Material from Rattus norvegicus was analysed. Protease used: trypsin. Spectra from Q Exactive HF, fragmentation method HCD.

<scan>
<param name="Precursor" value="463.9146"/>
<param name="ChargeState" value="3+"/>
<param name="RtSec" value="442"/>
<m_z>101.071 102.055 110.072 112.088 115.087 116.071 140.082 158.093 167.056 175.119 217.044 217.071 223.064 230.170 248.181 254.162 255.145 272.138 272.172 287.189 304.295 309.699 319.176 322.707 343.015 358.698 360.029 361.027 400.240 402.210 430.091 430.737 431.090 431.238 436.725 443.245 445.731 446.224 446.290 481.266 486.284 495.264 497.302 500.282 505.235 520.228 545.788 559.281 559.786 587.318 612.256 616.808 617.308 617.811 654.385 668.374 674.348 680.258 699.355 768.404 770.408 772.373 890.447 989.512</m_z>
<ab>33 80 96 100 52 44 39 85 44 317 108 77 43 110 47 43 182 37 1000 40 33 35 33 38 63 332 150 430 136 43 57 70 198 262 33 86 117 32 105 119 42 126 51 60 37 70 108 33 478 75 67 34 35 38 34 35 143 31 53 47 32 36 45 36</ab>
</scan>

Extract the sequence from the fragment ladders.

The precursor, m/z 463.9146 with charge state 3+, has neutral mass 1388.722 Da.

y series, C-terminal end first, starting from the mass of water plus a proton (19.018):
y1 175.119: +156.101 = R
y2 272.172: +97.053 = P
y4 500.282: +228.110 = a gap (could be D + L/I, or E + V, or M + P, in either order)
y5 587.318: +87.036 = S
y6 674.348: +87.030 = S
Difference between MH+ and the last y ion: 715.38 = a gap of unknown composition

b ladder from the N-terminus, baseline proton = 1.007:
b 890.447: +889.440 = a gap of unknown composition
b 989.512: +99.065 = V
Last b ion to MH+ minus water: 382.21 = a gap of unknown composition

Between the cleavages of b 989.512 and y 272.172, by the precursor mass: 129.05 = E

Putting the steps together: <gap 715.38>SSVEPR. This is not a full sequence.

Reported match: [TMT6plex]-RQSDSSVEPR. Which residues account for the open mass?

[TMT6plex]-RQSD weighs 715.382, for the gap of 715.38.
Total: 1388.721 Da calculated, 1388.722 Da from the precursor.

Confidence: confident
Annotation: 175.119 -> y1+ | 272.172 -> y2+ | 500.282 -> y4+ | 587.318 -> y5+ | 674.348 -> y6+ | 358.698 -> b4++ | 402.210 -> b5++ | 890.447 -> b6+ | 445.731 -> b6++ | 989.512 -> b7+ | 495.264 -> b7++ | 559.786 -> b8++ | 158.093 -> y1-NH3+ | 254.162 -> y2-H2O+ | 255.145 -> y2-NH3+ | 497.302 -> b2-NH3+ | 699.355 -> b4-NH3+ | 436.725 -> b6-H2O++ | 101.071 -> imm(Q) | 102.055 -> imm(E) | 112.088 -> imm(R-NH3) | 230.170 -> tag ion